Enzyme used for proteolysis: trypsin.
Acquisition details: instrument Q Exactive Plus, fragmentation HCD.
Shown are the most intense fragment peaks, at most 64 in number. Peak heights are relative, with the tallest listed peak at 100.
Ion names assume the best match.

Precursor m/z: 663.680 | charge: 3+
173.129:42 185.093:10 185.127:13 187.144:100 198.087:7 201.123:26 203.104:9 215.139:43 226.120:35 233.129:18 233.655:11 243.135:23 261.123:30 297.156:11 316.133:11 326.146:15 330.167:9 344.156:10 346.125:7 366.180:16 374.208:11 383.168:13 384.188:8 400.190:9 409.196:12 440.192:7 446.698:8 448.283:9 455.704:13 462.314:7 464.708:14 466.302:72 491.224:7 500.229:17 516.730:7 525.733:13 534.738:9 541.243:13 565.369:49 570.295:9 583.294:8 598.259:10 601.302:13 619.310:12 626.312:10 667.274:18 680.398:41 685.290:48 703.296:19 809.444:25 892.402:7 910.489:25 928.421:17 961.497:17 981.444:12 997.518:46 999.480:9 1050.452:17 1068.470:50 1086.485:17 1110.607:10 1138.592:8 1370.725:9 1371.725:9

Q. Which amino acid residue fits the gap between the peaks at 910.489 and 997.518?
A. The step is 87.029; serine (S) has residue mass 87.032 and matches it.

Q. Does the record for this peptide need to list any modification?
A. Yes, modified as follows: a heavy SILAC label on R18.

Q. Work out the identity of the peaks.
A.
| m/z | ion |
|---|---|
| 185.127 | y1 |
| 187.144 | a2 |
| 215.139 | b2 |
| 233.655 | y4++ |
| 346.125 | int TED |
| 374.208 | int PYL |
| 466.302 | y4 |
| 565.369 | y5 |
| 601.302 | b6-H2O |
| 619.310 | b6 |
| 680.398 | y6 |
| 809.444 | y7 |
| 910.489 | y8 |
| 997.518 | y9 |
| 1110.607 | y10 |
| 1370.725 | y12 |
| 1371.725 | y12 iso1 |

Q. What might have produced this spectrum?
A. TLTTMAPYLSTEDVPLAR(+10.01), secure